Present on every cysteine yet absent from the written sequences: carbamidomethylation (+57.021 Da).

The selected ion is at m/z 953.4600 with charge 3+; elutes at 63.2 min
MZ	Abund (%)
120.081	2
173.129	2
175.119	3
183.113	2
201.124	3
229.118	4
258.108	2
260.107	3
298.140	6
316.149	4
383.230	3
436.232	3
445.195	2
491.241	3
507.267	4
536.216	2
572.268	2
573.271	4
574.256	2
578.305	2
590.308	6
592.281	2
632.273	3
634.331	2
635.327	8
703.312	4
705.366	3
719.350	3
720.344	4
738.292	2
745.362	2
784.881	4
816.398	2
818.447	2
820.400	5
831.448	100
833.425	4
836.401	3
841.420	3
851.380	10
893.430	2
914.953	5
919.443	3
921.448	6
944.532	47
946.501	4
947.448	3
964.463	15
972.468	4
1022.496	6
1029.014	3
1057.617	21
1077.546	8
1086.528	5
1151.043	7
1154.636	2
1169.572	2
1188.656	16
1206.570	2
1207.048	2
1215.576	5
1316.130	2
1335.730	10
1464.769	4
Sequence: LDSLEEDLDFLRDQFTTTEVNMAR
Estimated confidence: fairly high, 90%
Theoretical neutral mass: 2857.3440 Da; Explained intensity: 25%; Backbone bonds with an ion: 18 of 23; From protein: Prefoldin subunit 3 (VBP1, P61758); Residues: 155-178; Species: Homo sapiens; Order not fixed by the main ion series: L1-D2, R12-Q14, N21-A23
Annotation:
1151.043: y19++
1022.496: y9
590.308: y5
298.140: b3-H2O
921.448: y8
1215.576: y20++
1086.528: y18++
820.400: y7
914.953: y15++
229.118: b2
316.149: b3
784.881: y13++
972.468: y16++
719.350: y6
1029.014: y17++
491.241: y4
201.124: a2
175.119: y1
836.401: b14-H2O++
947.448: precursor-H2O+++
841.420: y14++
120.081: F immonium
1169.572: y10
1206.570: y20-H2O++
445.195: internal DSLE
1207.048: y20-NH3++

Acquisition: Biological source: Homo sapiens. Fragmentation was carried out by HCD.